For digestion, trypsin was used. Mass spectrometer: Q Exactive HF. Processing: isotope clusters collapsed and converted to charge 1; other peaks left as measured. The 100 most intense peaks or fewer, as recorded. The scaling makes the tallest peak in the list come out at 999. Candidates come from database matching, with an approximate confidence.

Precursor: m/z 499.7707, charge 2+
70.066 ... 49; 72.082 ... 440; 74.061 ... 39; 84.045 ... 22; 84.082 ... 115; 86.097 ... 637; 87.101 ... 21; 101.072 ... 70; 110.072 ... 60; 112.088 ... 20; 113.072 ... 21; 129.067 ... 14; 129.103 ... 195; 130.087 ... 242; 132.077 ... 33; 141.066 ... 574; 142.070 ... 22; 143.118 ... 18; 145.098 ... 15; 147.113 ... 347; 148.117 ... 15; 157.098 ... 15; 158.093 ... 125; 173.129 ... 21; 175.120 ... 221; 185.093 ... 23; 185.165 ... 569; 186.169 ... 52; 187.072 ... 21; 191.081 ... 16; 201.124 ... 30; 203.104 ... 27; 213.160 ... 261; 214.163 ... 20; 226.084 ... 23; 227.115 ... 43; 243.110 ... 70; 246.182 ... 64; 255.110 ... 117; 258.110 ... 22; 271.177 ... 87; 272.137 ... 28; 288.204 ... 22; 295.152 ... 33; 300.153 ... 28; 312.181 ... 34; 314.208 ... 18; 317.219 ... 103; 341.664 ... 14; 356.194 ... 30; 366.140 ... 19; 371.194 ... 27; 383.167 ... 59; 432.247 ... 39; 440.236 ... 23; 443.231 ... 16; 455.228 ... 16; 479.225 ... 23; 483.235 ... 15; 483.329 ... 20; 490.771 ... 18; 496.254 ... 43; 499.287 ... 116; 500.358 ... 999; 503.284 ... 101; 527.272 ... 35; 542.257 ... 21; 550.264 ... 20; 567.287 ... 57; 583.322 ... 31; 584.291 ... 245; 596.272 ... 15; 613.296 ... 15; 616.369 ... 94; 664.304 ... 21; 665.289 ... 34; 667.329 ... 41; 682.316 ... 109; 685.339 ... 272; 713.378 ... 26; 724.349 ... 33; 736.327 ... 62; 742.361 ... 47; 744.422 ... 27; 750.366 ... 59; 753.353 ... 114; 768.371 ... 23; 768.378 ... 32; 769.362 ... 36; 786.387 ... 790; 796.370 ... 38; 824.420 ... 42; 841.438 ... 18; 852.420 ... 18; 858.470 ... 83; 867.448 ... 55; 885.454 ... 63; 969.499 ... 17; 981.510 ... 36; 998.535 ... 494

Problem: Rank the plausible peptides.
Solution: IVTTGSQHR
Estimated probability: 99%
Alternatives: none close

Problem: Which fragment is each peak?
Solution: imm(V) = 72.082, imm(T) = 74.061, imm(Q-NH3) = 84.045, imm(L/I) = 86.097, imm(L/I) iso1 = 87.101, imm(Q) = 101.072, imm(H) = 110.072, imm(R-NH3) = 112.088, y1-NH3 = 158.093, int. VT-CO = 173.129, y1 = 175.120, int. TT-H2O = 185.093, a2 = 185.165, a2 iso1 = 186.169, int. VT = 201.124, int. TT = 203.104, b2 = 213.160, b2 iso1 = 214.163, y2-NH3 = 295.152, y2 = 312.181, b3 = 314.208, y3 = 440.236, y8^2+ = 443.231, parent-H2O^2+ = 490.771, y4 = 527.272, y5 = 584.291, y6-H2O = 667.329, y6 = 685.339, y7-H2O = 768.378, y7-NH3 = 769.362, y7 = 786.387, b8 = 824.420, y8-H2O = 867.448, y8 = 885.454, parent = 998.535

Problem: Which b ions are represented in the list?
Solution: b2, b3 and b8.

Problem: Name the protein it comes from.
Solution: Thioredoxin reductase (trxB1, A0ABY3Z495), residues 110 to 118.

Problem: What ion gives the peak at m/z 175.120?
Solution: m/z 175.120 is identified as y1, representing the last residue (R), charge 1+.